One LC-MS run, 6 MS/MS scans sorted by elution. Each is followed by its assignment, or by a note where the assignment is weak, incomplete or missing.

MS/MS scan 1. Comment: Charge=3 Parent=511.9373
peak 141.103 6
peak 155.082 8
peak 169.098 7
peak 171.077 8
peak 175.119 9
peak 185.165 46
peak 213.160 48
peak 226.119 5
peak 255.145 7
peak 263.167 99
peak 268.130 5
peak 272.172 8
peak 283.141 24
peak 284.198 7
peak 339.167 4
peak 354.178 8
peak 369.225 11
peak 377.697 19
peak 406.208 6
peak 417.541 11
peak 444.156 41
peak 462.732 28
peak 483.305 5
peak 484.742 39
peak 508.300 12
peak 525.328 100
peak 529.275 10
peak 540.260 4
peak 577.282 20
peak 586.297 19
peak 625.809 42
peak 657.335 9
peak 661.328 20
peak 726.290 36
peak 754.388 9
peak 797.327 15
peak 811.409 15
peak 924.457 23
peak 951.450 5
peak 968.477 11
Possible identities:
1. VLAPGQPAC[Carbamidomethyl]DPRPR 0.99
Molecular formula: C65H108N22O19S
Calculated monoisotopic mass: 1532.7882 Da
Cleavages seen: 7 of 13
Neutral mass: 1532.790 Da
Fragment matches: 525.328: y4, 263.167: y4^2+, 213.160: b2, 185.165: a2, 625.809: y11^2+, 444.156: internal PAC[Carbamidomethyl]D, 484.742: y8^2+, 283.141: internal PGQ, 577.282: y10^2+, 661.328: y12^2+, 508.300: y4-NH3, 417.541: y11^3+, 968.477: y8, 175.119: y1, 354.178: internal APGQ, 272.172: y2, 155.082: internal PG, 169.098: internal AP, 255.145: y2-NH3, 284.198: b3, 141.103: internal AP-CO, 226.119: internal QP, 951.450: y8-NH3, 540.260: y9-NH3^2+

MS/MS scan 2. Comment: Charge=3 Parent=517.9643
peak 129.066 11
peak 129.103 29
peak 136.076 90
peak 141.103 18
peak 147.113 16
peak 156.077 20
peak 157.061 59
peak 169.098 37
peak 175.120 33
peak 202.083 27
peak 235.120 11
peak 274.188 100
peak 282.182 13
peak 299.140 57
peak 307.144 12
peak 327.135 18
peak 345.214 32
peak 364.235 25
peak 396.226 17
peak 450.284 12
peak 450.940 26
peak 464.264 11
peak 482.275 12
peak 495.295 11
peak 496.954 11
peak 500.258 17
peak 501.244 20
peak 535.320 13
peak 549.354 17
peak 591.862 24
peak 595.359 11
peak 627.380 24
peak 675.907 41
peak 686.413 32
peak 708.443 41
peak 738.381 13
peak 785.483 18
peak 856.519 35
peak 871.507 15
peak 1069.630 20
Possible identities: no reliable match
Neutral mass: 1550.871 Da

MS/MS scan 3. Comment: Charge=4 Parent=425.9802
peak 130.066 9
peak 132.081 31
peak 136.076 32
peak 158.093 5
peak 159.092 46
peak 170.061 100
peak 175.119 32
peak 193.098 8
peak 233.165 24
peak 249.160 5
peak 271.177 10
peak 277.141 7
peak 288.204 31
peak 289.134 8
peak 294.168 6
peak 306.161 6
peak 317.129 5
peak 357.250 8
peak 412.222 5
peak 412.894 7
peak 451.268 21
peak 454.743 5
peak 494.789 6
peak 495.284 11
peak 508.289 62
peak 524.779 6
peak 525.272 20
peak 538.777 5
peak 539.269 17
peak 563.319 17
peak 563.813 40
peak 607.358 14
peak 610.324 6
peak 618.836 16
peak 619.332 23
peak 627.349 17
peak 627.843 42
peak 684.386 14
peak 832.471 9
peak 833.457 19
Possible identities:
1. WFLQ[Deamidated]HRPQVGYIR 0.50
2. WFLQHRPQ[Deamidated]VGYIR 0.45
The peaks do not settle the modification site.
Neutral mass: 1699.892 Da
Fragment matches for the leading candidate: 508.289: y4, 159.092: imm W, 627.843: y10^2+, 136.076: imm Y, 175.119: y1, 288.204: y2, 619.332: y10-NH3^2+, 451.268: y3, 563.319: y9^2+, 539.269: b8-NH3^2+, 607.358: y5, 684.386: y11^2+, 271.177: y2-NH3, 832.471: y7, 306.161: a2, 494.789: y8^2+, 294.168: internal HR, 158.093: y1-NH3, 538.777: b8-H2O^2+

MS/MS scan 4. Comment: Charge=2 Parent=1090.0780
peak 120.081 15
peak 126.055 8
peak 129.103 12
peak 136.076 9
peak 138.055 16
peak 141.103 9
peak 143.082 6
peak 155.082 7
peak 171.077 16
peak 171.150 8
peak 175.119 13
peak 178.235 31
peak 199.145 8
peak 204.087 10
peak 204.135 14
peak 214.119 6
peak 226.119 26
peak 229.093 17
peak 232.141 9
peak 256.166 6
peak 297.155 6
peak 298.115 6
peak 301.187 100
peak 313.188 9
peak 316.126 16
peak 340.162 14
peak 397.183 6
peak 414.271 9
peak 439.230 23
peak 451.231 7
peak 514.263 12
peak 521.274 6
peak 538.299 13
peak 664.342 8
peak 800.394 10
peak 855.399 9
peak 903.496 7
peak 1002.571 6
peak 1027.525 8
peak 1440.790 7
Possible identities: no reliable match
Neutral mass: 2178.141 Da

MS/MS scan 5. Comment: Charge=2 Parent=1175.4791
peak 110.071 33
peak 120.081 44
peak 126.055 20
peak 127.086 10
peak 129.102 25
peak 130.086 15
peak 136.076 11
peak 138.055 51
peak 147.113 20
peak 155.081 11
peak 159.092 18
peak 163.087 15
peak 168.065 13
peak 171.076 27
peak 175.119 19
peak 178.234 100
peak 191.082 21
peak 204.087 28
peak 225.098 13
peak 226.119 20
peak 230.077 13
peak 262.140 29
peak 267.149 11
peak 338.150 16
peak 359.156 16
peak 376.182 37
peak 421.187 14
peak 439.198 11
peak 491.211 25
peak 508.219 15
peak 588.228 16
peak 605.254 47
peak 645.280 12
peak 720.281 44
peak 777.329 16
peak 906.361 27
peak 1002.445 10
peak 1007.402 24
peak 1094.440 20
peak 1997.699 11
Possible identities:
1. [Carbamyl]-FFTSHNGM[Oxidation]QFSTWDNDNDK 0.90
Molecular formula: C101H136N28O36S
Calculated monoisotopic mass: 2348.9393 Da
Cleavages seen: 13 of 18
Neutral mass: 2348.944 Da
Fragment matches: 605.254: y5, 720.281: y6, 120.081: imm F, 376.182: y3, 110.071: imm H, 262.140: y2, 906.361: y7, 491.211: y4, 129.102: y1-H2O, 1007.402: y8, 191.082: b1, 147.113: y1, 1094.440: y9, 159.092: imm W, 777.329: b6, 588.228: y5-NH3, 359.156: y3-NH3, 338.150: b2, 130.086: y1-NH3, 163.087: a1, 508.219: b4-H2O, 421.187: b3-H2O, 225.098: internal SH, 230.077: internal DN, 645.280: b5-H2O, 439.198: b3

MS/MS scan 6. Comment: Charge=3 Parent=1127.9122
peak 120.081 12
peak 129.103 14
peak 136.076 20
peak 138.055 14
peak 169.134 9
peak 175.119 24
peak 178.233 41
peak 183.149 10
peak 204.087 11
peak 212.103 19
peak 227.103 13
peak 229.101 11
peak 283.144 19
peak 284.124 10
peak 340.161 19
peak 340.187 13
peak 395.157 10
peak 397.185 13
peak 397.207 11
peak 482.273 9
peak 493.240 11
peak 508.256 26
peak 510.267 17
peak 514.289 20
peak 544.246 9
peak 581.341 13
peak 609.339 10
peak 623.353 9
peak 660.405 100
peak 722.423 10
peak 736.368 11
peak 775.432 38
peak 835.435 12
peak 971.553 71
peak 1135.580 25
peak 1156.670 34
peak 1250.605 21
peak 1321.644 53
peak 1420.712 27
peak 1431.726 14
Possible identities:
1. VPNQGIIINPMLSDETNIC[Carbamidomethyl]N[Deamidated]GKPVDGLTTLR selected as M+1 0.80
Neutral mass: 3380.715 Da (M+1 peak)
Fragment matches: 660.405: y6, 971.553: y9, 1321.644: y24-NH3^2+, 775.432: y7, 1156.670: y11, 175.119: y1, 212.103: internal PN, 340.161: internal PNQ, 510.267: internal PNQGI, 1431.726: y13, 581.341: a6, 397.185: internal PNQG, 229.101: internal PM, 609.339: b6, 722.423: b7, 169.134: a2, 623.353: internal PNQGII, 544.246: internal PMLSD

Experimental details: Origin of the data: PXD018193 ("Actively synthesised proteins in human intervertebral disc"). Sample origin: Homo sapiens. Recorded for this sample: material: nucleus pulposus; treatment: ex vivo explant culture with heavy arginine and lysine in hypoxia (1% oxygen); time: 7 days; medium: arginine- and lysine-free alpha-MEM with 10% dialysed FBS, Arg6 and Lys4. The peptides result from digestion with trypsin. Fragment spectra were generated by HCD and measured on Orbitrap Fusion Lumos.